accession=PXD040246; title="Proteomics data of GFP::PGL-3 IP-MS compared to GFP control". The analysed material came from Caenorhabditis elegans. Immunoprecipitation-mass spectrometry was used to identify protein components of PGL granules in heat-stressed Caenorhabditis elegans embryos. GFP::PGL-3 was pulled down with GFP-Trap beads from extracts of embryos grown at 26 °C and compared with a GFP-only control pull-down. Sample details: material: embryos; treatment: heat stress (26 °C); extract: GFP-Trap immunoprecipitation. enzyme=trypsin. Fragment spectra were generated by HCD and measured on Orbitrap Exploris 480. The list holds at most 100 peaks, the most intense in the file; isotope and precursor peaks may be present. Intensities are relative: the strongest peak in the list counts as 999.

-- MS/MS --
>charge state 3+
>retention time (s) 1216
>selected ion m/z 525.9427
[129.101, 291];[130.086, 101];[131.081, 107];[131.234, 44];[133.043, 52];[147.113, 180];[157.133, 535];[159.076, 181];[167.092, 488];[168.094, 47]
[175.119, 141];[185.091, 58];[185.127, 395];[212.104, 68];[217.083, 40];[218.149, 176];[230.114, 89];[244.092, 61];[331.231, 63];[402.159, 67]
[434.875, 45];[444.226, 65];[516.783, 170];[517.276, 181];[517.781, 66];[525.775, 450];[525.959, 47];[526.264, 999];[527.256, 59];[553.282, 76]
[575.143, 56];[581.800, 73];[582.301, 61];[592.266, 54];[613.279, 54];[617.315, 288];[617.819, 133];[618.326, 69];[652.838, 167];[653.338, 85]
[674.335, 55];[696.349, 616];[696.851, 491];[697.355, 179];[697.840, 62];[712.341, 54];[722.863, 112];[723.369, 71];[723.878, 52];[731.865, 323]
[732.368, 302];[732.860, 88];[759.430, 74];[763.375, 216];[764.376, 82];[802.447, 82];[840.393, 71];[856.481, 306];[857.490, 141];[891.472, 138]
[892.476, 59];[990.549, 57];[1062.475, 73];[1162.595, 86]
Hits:
1. LASAAGDVKTDSELAK - 90%
Explained intensity: 58%; Bond coverage: 12 of 15; From protein: Signal recognition particle subunit SRP68 (srpa-68, Q20822); Residues: 490-505; Taxon: Caenorhabditis elegans; Order not shown by the fragments: T10-E13
Matched peaks: {"129.10": "y1-H2O", "130.09": "y1-NH3", "131.08": "int(AS-CO)", "147.11": "y1", "157.13": "a2", "159.08": "int(AS)", "185.13": "b2", "212.10": "int(ASA-H2O)", "218.15": "y2", "230.11": "int(ASA)", "244.09": "int(AGD)", "331.23": "y3", "553.28": "y10++", "581.80": "y11++", "582.30": "y11++ 13C", "617.32": "y12++", "617.82": "y12++ 13C", "618.33": "y12++ 13C2", "652.84": "y13++", "653.34": "y13++ 13C", "696.35": "y14++", "696.85": "y14++ 13C", "697.36": "y14++ 13C2", "722.86": "y15-H2O++", "723.37": "y15-H2O++ 13C", "731.87": "y15++", "732.37": "y15++ 13C", "763.38": "y7", "764.38": "y7 13C", "891.47": "y8", "892.48": "y8 13C", "990.55": "y9", "1162.60": "y11"}